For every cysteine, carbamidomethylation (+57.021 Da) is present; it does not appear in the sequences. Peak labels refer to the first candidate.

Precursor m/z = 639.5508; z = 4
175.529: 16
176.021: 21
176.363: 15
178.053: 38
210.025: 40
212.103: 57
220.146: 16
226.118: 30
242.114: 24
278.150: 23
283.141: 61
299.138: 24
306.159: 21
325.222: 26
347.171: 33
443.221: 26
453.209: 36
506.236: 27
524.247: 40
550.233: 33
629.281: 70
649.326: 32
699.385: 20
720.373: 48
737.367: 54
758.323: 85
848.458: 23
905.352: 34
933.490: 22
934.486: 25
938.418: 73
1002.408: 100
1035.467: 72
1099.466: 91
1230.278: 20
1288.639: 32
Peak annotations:
ion	m/z
y2 +MR	306.159
y3 +H	443.221
y5 +GE	629.281
y6 +E	758.323
y7 +M[+15.9949]	905.352
y8 +P	1002.408
y9 +P	1099.466
y9²⁺	550.233
b3 +APG	226.118
b4 +G	283.141
b7 +PGS	524.247
b9 +PV	720.373
b10 +K	848.458
y8-CH4SO	938.418
y9-CH4SO	1035.467
b7-H2O	506.236
int PGG	212.103
int PGS	242.114
int PVK	325.222
int PGGPGS	453.209
Top candidate: APGGPGSPVKGPGYYAPPM[+15.9949]EGEHMR
Assignment confidence: 98%
Modified residues: oxidation on M19 | Precursor error: +0.3 ppm | Matched intensity: 69% | Bond coverage: 12 of 24 | Source protein: Uncharacterized protein (LtaPh_2409100, A0A640KI98) | Organism: Leishmania tarentolae | Stretches of unproven order: A1-G3, P5-S7, P8-V9, G11-A16, G21-E22, M24-R25

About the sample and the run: The study covers Leishmania tarentolae and Trypanosoma cruzi cruzi. Digest: trypsin. Instrument used: Q Exactive.